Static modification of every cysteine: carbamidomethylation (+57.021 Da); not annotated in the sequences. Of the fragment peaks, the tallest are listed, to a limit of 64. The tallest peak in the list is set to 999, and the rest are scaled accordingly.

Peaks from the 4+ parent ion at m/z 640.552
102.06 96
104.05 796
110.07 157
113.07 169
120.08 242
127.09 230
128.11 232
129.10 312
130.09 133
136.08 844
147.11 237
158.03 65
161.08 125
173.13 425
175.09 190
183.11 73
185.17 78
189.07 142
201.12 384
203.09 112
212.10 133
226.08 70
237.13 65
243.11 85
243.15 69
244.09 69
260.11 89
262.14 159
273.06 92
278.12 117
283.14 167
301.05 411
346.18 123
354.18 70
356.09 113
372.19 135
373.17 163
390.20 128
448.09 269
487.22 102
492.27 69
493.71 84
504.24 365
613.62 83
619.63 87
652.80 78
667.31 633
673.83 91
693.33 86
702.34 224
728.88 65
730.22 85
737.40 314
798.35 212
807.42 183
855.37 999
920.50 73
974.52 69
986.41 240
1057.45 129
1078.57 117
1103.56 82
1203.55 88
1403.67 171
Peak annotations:
- 147.11: y1
- 262.14: y2
- 390.20: y3
- 504.24: y4
- 667.31: y5
- 798.35: y6
- 855.37: y7
- 986.41: y8
- 493.71: y8(2+)
- 1057.45: y9
- 201.12: b2
- 974.52: b8
- 1103.56: b9
- 673.83: b12(2+)
- 1403.67: b13
- 702.34: b13(2+)
- 129.10: y1-H2O
- 130.09: y1-NH3
- 372.19: y3-H2O
- 373.17: y3-NH3
- 487.22: y4-NH3
- 183.11: b2-H2O
- 346.18: b3-H2O
- 693.33: b13-H2O(2+)
- 173.13: a2
- 161.08: int(MG-CO)
- 175.09: int(AM-CO)
- 189.07: int(MG)
- 203.09: int(AM)
- 243.11: int(NQ)
- 244.09: int(QD)
- 260.11: int(AMG)
- 278.12: int(YN)
- 102.06: E immonium
- 104.05: M immonium
- 110.07: H immonium
- 120.08: F immonium
- 136.08: Y immonium
Possible identities:
  VTYLVHNFEEGGGVAMGMYNQDK: high
Protein's organism: Homo sapiens
Order not fixed by the main ion series: V1-T2, Y3-F8, E10-G12

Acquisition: Source species: Homo sapiens. Experimental condition: method: Q Exactive, LC-MS/MS. For digestion, trypsin was used. Fragmentation type: HCD.